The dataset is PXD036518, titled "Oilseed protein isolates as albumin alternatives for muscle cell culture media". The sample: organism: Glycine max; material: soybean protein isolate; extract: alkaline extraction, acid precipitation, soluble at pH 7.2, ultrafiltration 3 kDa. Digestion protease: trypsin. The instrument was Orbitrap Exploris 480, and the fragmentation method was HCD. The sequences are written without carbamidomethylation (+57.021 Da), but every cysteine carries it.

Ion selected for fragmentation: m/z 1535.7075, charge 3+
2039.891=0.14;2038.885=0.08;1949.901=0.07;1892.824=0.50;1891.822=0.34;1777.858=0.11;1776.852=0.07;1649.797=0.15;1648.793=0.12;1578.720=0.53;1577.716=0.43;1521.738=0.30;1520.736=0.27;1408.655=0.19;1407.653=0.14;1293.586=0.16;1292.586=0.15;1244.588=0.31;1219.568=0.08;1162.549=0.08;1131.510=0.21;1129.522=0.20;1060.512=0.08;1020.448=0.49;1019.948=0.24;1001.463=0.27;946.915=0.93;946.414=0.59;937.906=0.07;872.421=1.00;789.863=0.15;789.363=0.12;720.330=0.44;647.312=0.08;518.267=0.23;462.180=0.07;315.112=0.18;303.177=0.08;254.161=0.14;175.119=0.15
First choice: RPSYTN[+0.9840]GPQEIYIQQGN[+0.9840]GIFGMIFPGCPSTYQEPQESQQR (prob. 75%); RPSYTN[+0.9840]GPQEIYIQQGNGIFGMIFPGCPSTYQEPQESQQR via the M+1 peak (prob. 10%)
Protein match: Glycinin G2 (GY2, P04405); Observed mass: 4604.101 Da
Ion assignments for the first candidate: 175.12 is y1 | 254.16 is b2 | 303.18 is y2 | 315.11 is int. PGC | 462.18 is int. FPGC | 518.27 is y4 | 647.31 is y5 | 720.33 is b6 | 789.36 is y13²⁺ | 789.86 is y13²⁺ iso1 | 872.42 is y7 | 937.91 is y16-NH3²⁺ | 946.41 is y16²⁺ | 946.92 is y16²⁺ iso1 | 1001.46 is y8 | 1019.95 is y17²⁺ | 1020.45 is y17²⁺ iso1 | 1129.52 is y9 | 1131.51 is b10 | 1244.59 is b11 | 1292.59 is y10 | 1293.59 is y10 iso1 | 1407.65 is b12 | 1408.66 is b12 iso1 | 1520.74 is b13 | 1521.74 is b13 iso1 | 1577.72 is y13 | 1578.72 is y13 iso1 | 1648.79 is b14 | 1649.80 is b14 iso1 | 1776.85 is b15 | 1777.86 is b15 iso1 | 1891.82 is y16 | 1892.82 is y16 iso1 | 2038.89 is y17 | 2039.89 is y17 iso1